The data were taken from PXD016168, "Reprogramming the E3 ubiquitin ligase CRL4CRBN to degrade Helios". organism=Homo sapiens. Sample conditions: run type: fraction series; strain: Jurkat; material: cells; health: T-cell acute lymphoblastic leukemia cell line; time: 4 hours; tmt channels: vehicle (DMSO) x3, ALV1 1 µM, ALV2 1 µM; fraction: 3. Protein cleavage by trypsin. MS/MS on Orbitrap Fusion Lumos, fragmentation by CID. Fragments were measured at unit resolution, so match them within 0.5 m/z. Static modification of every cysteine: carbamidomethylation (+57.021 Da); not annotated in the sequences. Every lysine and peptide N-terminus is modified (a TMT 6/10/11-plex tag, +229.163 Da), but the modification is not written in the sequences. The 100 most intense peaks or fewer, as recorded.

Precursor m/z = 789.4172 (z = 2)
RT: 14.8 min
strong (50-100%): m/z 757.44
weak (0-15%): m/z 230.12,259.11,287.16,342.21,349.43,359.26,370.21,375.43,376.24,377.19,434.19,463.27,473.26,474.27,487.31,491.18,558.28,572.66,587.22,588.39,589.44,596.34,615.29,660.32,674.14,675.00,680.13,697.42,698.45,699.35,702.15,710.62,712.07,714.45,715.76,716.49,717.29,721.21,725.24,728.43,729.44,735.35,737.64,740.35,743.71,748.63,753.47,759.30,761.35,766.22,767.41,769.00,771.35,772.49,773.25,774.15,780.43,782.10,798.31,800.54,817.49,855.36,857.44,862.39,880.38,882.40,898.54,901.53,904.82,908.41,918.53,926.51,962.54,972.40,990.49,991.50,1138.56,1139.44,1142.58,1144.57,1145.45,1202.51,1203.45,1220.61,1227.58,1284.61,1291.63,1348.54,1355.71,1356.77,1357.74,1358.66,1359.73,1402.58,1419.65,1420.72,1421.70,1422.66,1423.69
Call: GM(+15.99)PETTQPDK
Match confidence: 0.90
PTMs: oxidation on M2 | Chemical formula: C61[13C]8H114N14[15N]2O23S | Theoretical neutral mass: 1576.8173 Da | Protein: BAG family molecular chaperone regulator 3 (BAG3, O95817) | Location: 140-149 | Neutral mass: 1576.820 Da | Residues the ladder does not order: G1-M2, P3-Q7, P8-D9
Explained peaks:
376.24: y1 +K
588.39: y3 +PD
1144.57: y8
990.49: b7
1202.51: b9 +PD
377.19: y1 13C
589.44: y3 13C
991.50: b7 13C
1145.45: y8 13C
1203.45: b9 13C